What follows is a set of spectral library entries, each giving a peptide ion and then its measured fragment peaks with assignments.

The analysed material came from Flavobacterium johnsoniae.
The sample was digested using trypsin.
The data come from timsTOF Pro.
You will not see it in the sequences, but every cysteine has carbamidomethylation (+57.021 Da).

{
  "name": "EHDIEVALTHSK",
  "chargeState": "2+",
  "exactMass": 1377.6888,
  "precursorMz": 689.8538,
  "msms": [[234.139,2],[250.086,6],[250.094,3],[253.090,2],[258.123,2],[267.104,7,"b2+"],[282.091,2],[348.166,2],[364.124,5,"b3-H2O+"],[371.206,2,"y3+"],[372.210,3],[383.139,7],[457.283,3],[467.220,2],[472.250,11,"y4+"],[477.282,4],[482.235,2],[483.282,3],[495.220,7,"b4+"],[497.275,2],[514.294,3],[561.291,3],[566.257,2],[573.784,3],[585.335,3,"y5+"],[606.252,13,"b5-H2O+"],[607.755,2],[611.602,1],[616.330,2,"y11-H2O++"],[617.293,2],[622.355,2],[625.258,2],[625.328,10,"y11++"],[625.844,3],[637.325,3],[638.357,2,"y6-H2O+"],[656.373,16,"y6+"],[663.330,3],[668.176,3],[706.314,4],[723.330,6,"b6+"],[755.438,12,"y7+"],[756.453,10],[776.368,2,"b7-H2O+"],[794.377,4,"b7+"],[839.157,3],[879.450,2],[879.478,2],[884.479,8,"y8+"],[885.494,6],[890.449,3],[907.448,3,"b8+"],[908.438,2],[964.473,2],[967.475,3],[991.495,3],[997.576,19,"y9+"],[1008.501,2,"b9+"],[1112.589,7,"y10+"],[1114.609,2],[1193.564,3],[1342.660,15],[1360.682,43],[1378.697,100,"parent+"]]
}
Probability correct: 99%

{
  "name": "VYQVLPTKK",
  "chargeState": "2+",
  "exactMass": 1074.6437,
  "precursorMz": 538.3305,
  "msms": [[212.104,21],[235.144,79,"a2+"],[260.983,6],[275.206,22,"y2+"],[376.254,22,"y3+"],[430.194,20],[440.299,8],[441.283,14],[473.288,22],[473.311,100,"y4+"],[490.270,9,"b4+"],[503.282,14],[510.251,13],[555.345,4],[575.284,11],[576.306,12],[576.336,13],[586.395,59,"y5+"],[587.778,7],[588.396,19],[600.379,14],[685.461,38,"y6+"],[700.413,15,"b6+"],[700.455,19],[701.440,15],[749.393,4],[796.487,23,"y7-NH3+"],[796.519,40],[813.516,88,"y7+"],[820.473,9],[836.439,10],[976.599,12,"y8+"],[977.594,17]]
}
Probability correct: 99%

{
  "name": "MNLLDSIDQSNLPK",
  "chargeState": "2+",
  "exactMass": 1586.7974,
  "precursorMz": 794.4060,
  "msms": [[243.077,14],[246.088,62,"b2+"],[298.135,24],[331.115,11],[333.118,10],[341.224,13],[342.155,12],[358.257,15],[359.162,21],[359.175,10,"b3+"],[361.173,15],[361.185,19],[376.193,17],[444.259,13],[455.235,26,"b4-NH3+"],[456.250,12],[471.292,12,"y4+"],[472.231,10],[472.260,24,"b4+"],[501.213,9],[558.328,23,"y5+"],[559.289,12,"a5+"],[587.287,11,"b5+"],[610.310,20],[611.289,12],[643.336,11],[656.309,13,"b6-H2O+"],[657.282,26,"b6-NH3+"],[667.357,9],[681.338,11],[686.375,21,"y6+"],[687.390,15],[690.312,9],[706.831,13],[711.275,14],[726.291,13],[742.382,14],[744.312,19],[763.420,13],[765.416,9],[772.323,14],[777.388,9],[785.387,53],[785.409,12,"parent-H2O++"],[787.358,15],[788.073,23],[796.898,37],[801.408,32,"y7+"],[811.404,9],[838.363,13],[904.487,22],[970.467,12],[1001.536,33,"y9+"],[1032.478,17],[1061.385,9],[1095.528,14],[1116.554,100,"y10+"],[1119.553,19],[1122.543,14],[1185.633,20],[1212.655,10],[1229.641,13,"y11+"],[1230.649,17,"y11+ 13C"],[1456.786,9,"y13+"]]
}
Probability correct: 99%

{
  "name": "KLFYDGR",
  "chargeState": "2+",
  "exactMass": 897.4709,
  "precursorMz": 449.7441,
  "msms": [[170.055,3],[232.140,19,"y2+"],[283.140,3],[312.125,1],[312.164,3],[330.134,2],[336.122,3],[347.162,3,"y3+"],[354.216,2],[371.244,5,"b3-H2O+"],[383.070,3],[389.253,1,"b3+"],[391.129,2],[393.202,2],[411.702,3],[426.165,3,"int. FYD"],[432.719,4],[441.233,3,"parent-NH3++"],[441.732,3,"parent-NH3++ 13C"],[476.176,3],[486.162,2],[494.202,3],[495.215,1],[495.236,3],[510.231,28,"y4+"],[512.998,1],[535.289,1,"b4-NH3+"],[580.243,2],[607.243,1],[640.279,1,"y5-NH3+"],[641.269,1],[642.274,4],[657.301,100,"y5+"],[660.307,2],[667.365,1],[735.353,1],[736.337,2],[753.355,1,"y6-NH3+"],[754.347,1],[770.382,70,"y6+"],[770.463,2],[774.402,2],[781.375,8]]
}
Probability correct: 99%

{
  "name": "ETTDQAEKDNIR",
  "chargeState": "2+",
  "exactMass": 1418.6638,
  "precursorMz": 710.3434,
  "msms": [[487.759,2],[575.230,1,"b5+"],[628.246,1,"b6-H2O+"],[645.365,2,"y5+"],[645.824,1,"y11++"],[646.316,2],[702.839,1],[774.410,2,"y6+"],[845.450,5,"y7+"],[955.498,2,"y8-H2O+"],[956.482,1,"y8-NH3+"],[973.502,2,"y8+"],[1088.534,2,"y9+"],[1189.578,7,"y10+"],[1383.639,2],[1401.665,13],[1419.670,100,"parent+"],[1422.678,9]]
}
Probability correct: 99%